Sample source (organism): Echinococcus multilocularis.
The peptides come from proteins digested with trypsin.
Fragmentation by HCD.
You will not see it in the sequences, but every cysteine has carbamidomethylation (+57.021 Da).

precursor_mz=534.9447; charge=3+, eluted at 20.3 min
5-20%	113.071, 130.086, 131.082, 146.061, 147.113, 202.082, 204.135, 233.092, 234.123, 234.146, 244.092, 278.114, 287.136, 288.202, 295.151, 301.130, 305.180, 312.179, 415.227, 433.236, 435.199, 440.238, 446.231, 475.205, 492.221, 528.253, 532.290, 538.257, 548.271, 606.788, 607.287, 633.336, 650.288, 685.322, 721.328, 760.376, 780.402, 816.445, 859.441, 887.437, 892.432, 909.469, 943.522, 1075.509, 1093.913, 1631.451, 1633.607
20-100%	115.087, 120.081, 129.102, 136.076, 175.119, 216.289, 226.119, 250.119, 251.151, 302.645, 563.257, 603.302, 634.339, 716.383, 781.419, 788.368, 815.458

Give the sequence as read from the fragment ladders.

Precursor at m/z 534.9447 and 3+, hence neutral mass 1601.812 Da.

y series, C-terminal residue first, counted from water plus a proton (19.018):
y1 175.119: +156.101 = R
y2 312.179: +137.060 = H
y3 440.238: +128.059 = Q
y4 603.302: +163.064 = Y
y5 716.383: +113.081 = L/I
y6 815.458: +99.075 = V
y7 943.522: +128.064 = Q
The whole peptide (MH+) lies 659.30 above the last y ion, matching a stretch that the mass alone does not identify

Starting from a proton (1.007), the b series reads from the N-terminus:
b(n) 435.199: +434.192 = a stretch that the mass alone does not identify
b(n) 492.221: +57.022 = G
b(n) 563.257: +71.036 = A
b(n) 788.368: +225.111 = tentatively P + Q, order unknown
b(n) 887.437: +99.069 = V

From b 563.257, y 943.522 and the neutral mass: 97.05 = P

Together the steps give [gap 434.192]GAPQVLYQHR, with each open stretch written as its mass. Any L could be I.

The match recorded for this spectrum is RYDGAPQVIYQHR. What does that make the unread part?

Gap 434.192 -> RYD (434.191)
Whole peptide: calculated 1601.806 Da, measured 1601.812.

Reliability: near certain
Fragment ions: y1 175.119, y2 312.179, y3 440.238, y4 603.302, y5 716.383, y6 815.458, y7 943.522, b3 435.199, b4 492.221, b5 563.257, b7 788.368, b8 887.437, y2-NH3 295.151, a7 760.376, a8 859.441, int(GAP) 226.119, int(DGA) 244.092, imm. Y 136.076